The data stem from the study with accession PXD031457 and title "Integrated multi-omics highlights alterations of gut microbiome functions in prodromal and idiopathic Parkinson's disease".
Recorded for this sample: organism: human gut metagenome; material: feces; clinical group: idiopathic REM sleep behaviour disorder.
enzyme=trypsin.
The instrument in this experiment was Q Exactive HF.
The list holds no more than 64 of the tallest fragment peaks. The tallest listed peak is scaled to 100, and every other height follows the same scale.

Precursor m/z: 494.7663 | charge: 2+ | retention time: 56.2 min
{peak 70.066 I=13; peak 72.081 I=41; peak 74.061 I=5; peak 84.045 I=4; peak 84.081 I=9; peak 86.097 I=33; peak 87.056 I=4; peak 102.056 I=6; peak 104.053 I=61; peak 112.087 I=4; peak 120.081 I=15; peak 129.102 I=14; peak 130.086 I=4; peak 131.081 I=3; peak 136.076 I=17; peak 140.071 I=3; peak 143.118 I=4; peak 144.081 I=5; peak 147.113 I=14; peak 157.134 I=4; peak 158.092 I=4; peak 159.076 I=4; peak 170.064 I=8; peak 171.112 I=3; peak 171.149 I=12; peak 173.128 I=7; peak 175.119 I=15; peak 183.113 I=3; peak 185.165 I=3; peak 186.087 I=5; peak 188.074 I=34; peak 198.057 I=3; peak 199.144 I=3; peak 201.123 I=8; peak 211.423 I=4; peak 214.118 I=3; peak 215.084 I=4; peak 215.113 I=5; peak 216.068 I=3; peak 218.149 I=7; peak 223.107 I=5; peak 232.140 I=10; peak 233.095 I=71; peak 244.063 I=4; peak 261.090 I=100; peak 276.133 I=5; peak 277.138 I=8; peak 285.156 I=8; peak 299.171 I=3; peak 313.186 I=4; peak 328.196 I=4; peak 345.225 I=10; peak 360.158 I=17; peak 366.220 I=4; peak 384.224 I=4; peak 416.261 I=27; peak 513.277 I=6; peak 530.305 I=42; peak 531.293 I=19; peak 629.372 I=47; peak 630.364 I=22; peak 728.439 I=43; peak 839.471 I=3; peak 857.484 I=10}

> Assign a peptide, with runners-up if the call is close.
MEVVNALGR
Confidence in the match: 99%

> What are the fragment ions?
imm V 72.081
imm E-H2O 84.045
imm L/I 86.097
imm N 87.056
imm E 102.056
imm M 104.053
imm R-NH3 112.087
int LG-CO 143.118
y1-NH3 158.092
int LG 171.112
int VV-CO 171.149
y1 175.119
int NA 186.087
int VV 199.144
int VN 214.118
y2-NH3 215.113
y2 232.140
a2 233.095
b2 261.090
int VNA 285.156
int NAL 299.171
int VVN 313.186
y3-NH3 328.196
y3 345.225
b3 360.158
int VVNA 384.224
y4 416.261
y5-NH3 513.277
y5 530.305
y6 629.372
y7 728.439
y8-H2O 839.471
y8 857.484

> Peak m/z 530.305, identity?
The peak at m/z 530.305 is the ion y5, which here means the last 5 residues (NALGR), charge 1+.

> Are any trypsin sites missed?
Count: 0.

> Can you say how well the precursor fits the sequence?
Taking 494.7659 as the calculated m/z, the error equals +0.9 ppm.